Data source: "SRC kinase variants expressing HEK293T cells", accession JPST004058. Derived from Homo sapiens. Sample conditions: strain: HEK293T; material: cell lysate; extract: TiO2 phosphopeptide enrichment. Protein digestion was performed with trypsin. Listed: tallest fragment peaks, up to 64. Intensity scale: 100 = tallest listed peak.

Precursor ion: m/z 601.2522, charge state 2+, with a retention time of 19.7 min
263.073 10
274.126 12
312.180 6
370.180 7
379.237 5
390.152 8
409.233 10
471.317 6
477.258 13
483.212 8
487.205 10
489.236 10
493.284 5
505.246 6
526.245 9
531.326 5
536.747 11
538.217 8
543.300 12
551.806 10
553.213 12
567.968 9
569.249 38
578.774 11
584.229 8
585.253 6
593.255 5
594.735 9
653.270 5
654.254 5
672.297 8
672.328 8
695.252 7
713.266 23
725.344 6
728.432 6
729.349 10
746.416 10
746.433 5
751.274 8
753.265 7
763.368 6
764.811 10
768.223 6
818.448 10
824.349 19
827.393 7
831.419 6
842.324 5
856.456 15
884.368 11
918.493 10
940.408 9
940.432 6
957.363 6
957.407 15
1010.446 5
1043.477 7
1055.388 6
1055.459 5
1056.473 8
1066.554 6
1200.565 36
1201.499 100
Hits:
#1 M(+15.99)DLIEHY(+79.97)GK - 0.90
Molecular formula: C49H77N12O19PS
Calculated monoisotopic mass: 1200.4886 Da
Precursor error: +1.0 ppm
Explained intensity: 29%
Backbone bonds with an ion: 4 of 8
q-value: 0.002
Source protein: GPN-loop GTPase 2 (GPN2, Q9H9Y4)
Precursor neutral mass: 1200.490 Da
Ions assigned: 584.229 [y4], 713.266 [y5], 263.073 [b2], 489.236 [b4], 1055.388 [b8], 695.252 [y5-H2O], 569.249 [precursor-CH4SO^2], 1201.499 [precursor]